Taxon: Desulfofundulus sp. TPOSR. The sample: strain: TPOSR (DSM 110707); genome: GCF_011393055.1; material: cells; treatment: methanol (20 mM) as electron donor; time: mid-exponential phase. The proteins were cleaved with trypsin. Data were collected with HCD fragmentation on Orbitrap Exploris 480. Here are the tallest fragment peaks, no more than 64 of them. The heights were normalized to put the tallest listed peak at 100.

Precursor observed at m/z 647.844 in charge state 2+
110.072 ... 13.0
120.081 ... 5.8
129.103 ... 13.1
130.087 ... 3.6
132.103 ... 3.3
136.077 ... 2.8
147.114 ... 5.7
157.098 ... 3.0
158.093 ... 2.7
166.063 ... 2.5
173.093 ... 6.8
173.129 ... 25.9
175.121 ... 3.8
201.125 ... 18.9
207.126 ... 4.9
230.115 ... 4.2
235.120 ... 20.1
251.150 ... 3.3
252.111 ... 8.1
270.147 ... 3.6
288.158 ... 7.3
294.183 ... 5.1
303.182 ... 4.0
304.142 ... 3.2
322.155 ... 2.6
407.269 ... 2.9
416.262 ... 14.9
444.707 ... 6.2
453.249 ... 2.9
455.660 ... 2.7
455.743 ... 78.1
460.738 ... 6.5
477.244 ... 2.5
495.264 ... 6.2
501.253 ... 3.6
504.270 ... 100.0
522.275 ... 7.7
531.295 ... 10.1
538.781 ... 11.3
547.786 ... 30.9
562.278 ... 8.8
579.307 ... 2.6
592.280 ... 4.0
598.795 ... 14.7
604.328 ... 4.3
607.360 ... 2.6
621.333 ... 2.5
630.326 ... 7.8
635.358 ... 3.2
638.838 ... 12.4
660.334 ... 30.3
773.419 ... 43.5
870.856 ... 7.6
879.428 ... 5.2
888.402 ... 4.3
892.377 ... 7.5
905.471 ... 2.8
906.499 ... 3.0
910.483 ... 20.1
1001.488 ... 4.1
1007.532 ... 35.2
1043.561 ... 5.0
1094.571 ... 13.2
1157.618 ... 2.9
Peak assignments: 175.121 [y1], 303.182 [y3], 416.262 [y4], 531.295 [y5], 660.334 [y6], 773.419 [y7], 910.483 [y8], 455.743 [y8++], 1007.532 [y9], 504.270 [y9++], 1094.571 [y10], 547.786 [y10++], 604.328 [y11++], 201.125 [b2], 288.158 [b3], 522.275 [b5], 635.358 [b6], 879.428 [b8], 158.093 [y1-NH3], 322.155 [y6-NH3++], 495.264 [y9-H2O++], 538.781 [y10-H2O++], 270.147 [b3-H2O], 173.129 [a2], 607.360 [a6], 638.838 [prec-H2O++], 207.126 [int. PH-CO], 235.120 [int. PH], 251.150 [int. HL], 592.280 [int. PHLED], 110.072 [immonium H]
Top candidate: SLSPHLEDLAGR, high, 99%
Formula: C55H91N17O19
Bond coverage: 10 of 11
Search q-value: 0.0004
Protein match: Multimeric flavodoxin WrbA (SAMN02745219_00671, A0A1M6CGB7)
Specificity: one end was not made by the enzyme
Order taken from the database: A10-G11